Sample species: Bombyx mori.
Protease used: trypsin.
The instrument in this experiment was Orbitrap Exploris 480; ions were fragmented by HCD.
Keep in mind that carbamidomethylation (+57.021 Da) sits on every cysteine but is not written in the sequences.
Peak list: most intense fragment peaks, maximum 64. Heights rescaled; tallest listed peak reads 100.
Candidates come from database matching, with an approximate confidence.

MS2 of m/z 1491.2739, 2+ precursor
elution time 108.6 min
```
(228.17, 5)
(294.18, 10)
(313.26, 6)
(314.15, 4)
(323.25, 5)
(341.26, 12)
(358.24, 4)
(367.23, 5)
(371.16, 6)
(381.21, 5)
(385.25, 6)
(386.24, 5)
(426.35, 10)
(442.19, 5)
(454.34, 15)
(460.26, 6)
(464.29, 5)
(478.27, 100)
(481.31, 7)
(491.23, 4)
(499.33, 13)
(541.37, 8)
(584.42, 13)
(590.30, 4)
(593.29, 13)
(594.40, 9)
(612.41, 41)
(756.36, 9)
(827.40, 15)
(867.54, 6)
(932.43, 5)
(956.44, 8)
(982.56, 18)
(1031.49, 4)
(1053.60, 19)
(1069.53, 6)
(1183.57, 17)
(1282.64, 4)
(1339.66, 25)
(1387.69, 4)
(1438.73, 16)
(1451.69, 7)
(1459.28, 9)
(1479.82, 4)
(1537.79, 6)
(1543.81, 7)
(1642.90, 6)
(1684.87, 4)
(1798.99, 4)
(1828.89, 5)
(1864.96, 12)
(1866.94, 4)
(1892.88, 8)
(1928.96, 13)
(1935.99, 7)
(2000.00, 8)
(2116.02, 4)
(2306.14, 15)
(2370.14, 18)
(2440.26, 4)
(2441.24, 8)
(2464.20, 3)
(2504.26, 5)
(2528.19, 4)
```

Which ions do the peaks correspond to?
b2 228.17; y2 294.18; a3 313.26; b3-H2O 323.25; b3 341.26; internal PSAD 371.16; y3 381.21; internal IISA 385.25; a4 426.35; internal PSADA 442.19; b4 454.34; y4-H2O 460.26; y4 478.27; internal PM[+15.9949]FV 491.23; b5 541.37; a6 584.42; internal PM[+15.9949]FVV 590.30; y5 593.29; b6-H2O 594.40; b6 612.41; y6 756.36; y7 827.40; b9 867.54; y8 956.44; b10 982.56; b11 1053.60; y9 1069.53; y10 1183.57; y11 1282.64; y12 1339.66; y13 1438.73; p-CH4SO^2 1459.28; b15-CH4SO 1479.82; y14 1537.79; b15 1543.81; b16 1642.90; y15 1684.87; b18 1798.99; y17-CH4SO 1864.96; y17 1928.96; y18-CH4SO 1935.99; y18 2000.00; y22-CH4SO 2306.14; y22 2370.14; y24-CH4SO 2464.20

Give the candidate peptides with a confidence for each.
KVIISAPSADAPM[+15.9949]FVVGVNLEAYDPSFK
ID confidence: very high, 99%

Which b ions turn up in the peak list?
b2, b3, b4, b5, b6, b9, b10, b11, b15, b16 and b18.